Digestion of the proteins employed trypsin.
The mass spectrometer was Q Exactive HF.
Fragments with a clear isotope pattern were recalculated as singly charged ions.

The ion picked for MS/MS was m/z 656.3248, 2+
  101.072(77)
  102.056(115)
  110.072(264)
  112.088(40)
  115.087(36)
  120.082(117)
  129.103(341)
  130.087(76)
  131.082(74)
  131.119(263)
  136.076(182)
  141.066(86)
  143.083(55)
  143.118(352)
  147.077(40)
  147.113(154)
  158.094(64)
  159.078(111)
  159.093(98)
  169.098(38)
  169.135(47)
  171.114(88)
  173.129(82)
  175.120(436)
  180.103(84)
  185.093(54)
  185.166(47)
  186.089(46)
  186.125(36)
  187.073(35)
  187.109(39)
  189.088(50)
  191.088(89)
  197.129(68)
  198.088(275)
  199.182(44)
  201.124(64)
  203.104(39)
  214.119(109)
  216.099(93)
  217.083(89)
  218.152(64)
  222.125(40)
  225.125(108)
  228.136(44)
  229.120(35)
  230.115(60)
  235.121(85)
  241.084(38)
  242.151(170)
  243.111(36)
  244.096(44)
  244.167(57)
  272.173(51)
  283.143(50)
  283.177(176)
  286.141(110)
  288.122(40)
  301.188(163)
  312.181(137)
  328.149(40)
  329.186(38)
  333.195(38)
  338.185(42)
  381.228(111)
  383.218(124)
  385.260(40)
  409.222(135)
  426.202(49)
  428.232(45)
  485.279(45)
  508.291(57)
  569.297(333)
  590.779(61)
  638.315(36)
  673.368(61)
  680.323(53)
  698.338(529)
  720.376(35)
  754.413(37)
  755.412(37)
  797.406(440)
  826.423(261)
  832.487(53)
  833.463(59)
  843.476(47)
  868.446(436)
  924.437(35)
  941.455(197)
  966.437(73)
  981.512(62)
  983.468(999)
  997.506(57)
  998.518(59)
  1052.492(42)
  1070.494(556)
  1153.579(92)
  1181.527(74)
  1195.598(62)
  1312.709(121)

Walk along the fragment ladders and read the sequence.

The neutral mass of the precursor (m/z 656.3248, 2+) is 1310.635 Da.

y series | from C-terminus | start H2O + H+ (19.018):
y1 175.120: +156.102 = R
y2 312.181: +137.061 = H
y3 383.218: +71.037 = A
y4 569.297: +186.079 = W
y5 698.338: +129.041 = E
y6 797.406: +99.068 = V
y7 868.446: +71.040 = A
y8 983.468: +115.022 = D
y10 1153.579: +170.111 = a gap that may be A + V, or G + L/I (this step gives no order)
End of the y ladder to MH+: 158.06 = a gap that may be A + S, or G + T (this step gives no order)

Series: b; read from: N-terminus; start: a proton (1.007):
b2 159.078: +158.071 = a gap that may be A + S, or G + T (this step gives no order)
b3 216.099: +57.021 = G
b4 329.186: +113.087 = L/I

From these steps alone: <gap 158.071>GLDAVEWAHR. Any L could be I.

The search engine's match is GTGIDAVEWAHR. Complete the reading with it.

The gap of 158.071 is GT, calculated 158.069.
Calculated mass 1310.637 Da; observed 1310.635 Da.

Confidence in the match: 0.99
Ion assignments:
| m/z | ion |
|---|---|
| 102.056 | imm. E |
| 110.072 | imm. H |
| 112.088 | imm. R-NH3 |
| 131.082 | a2 |
| 141.066 | b2-H2O |
| 143.118 | int(GI-CO) |
| 158.094 | y1-NH3 |
| 159.078 | b2 |
| 159.093 | imm. W |
| 171.114 | int(GI) |
| 175.120 | y1 |
| 187.073 | int(DA) |
| 198.088 | b3-H2O |
| 201.124 | int(ID-CO) |
| 216.099 | b3 |
| 229.120 | int(ID) |
| 286.141 | int(GID) |
| 301.188 | a4 |
| 312.181 | y2 |
| 329.186 | b4 |
| 383.218 | y3 |
| 426.202 | b5-H2O |
| 569.297 | y4 |
| 680.323 | y5-H2O |
| 698.338 | y5 |
| 797.406 | y6 |
| 868.446 | y7 |
| 966.437 | y8-NH3 |
| 983.468 | y8 |
| 1153.579 | y10 |